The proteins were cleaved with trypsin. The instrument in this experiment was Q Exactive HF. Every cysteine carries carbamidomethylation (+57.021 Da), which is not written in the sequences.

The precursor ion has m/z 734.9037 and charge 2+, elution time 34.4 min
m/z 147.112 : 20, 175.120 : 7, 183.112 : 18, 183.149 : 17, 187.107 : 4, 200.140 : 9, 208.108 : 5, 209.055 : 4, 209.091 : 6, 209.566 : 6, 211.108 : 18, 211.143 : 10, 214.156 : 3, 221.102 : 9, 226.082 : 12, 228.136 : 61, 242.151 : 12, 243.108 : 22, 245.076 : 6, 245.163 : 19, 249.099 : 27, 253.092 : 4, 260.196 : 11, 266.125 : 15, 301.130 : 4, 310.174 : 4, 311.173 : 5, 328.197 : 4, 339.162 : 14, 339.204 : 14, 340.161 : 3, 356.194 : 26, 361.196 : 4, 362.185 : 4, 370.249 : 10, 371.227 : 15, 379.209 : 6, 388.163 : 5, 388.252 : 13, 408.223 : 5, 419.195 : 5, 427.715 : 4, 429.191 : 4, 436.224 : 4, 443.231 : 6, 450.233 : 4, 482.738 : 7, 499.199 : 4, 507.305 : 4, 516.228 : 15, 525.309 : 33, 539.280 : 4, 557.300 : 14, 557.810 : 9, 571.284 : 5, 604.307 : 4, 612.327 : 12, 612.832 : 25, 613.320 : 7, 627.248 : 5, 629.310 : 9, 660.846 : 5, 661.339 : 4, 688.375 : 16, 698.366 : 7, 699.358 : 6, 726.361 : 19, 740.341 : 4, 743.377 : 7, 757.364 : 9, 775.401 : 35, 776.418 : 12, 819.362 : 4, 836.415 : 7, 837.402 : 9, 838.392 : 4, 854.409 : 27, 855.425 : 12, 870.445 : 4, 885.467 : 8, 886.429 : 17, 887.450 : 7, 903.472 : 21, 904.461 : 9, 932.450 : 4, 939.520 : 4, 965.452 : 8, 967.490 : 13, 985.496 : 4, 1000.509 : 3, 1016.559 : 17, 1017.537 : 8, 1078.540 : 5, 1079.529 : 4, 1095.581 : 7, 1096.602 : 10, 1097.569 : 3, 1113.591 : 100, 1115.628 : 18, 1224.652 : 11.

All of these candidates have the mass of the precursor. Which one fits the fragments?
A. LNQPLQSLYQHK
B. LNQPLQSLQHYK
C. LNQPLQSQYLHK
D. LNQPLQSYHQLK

D - LNQPLQSYHQLK. Ion matches (b and y): 9 for A, 10 for B, 9 for C and 12 for D.

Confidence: confident, 99%
What each peak is: 1113.591 -> y9, 228.136 -> b2, 775.401 -> y6, 525.309 -> y4, 356.194 -> b3, 612.832 -> y10-NH3 2+, 243.108 -> internal NQ, 903.472 -> y7, 147.112 -> y1, 211.108 -> b2-NH3, 183.149 -> internal PL-CO, 886.429 -> y7-NH3, 1016.559 -> y8, 688.375 -> y5, 266.125 -> internal HQ, 371.227 -> y3-NH3, 339.204 -> internal QPL, 339.162 -> b3-NH3, 557.300 -> y9 2+, 388.252 -> y3, 242.151 -> internal LQ, 612.327 -> y10-H2O 2+, 1224.652 -> y10-NH3, 260.196 -> y2, 211.143 -> internal PL, 200.140 -> a2, 885.467 -> y7-H2O, 1095.581 -> y9-H2O, 443.231 -> y7-H2O 2+, 379.209 -> y6-H2O 2+, 388.163 -> internal SYH, 436.224 -> b4-NH3, 301.130 -> internal YH, 507.305 -> y4-H2O, 328.197 -> a3, 214.156 -> internal LQ-CO, 340.161 -> internal NQP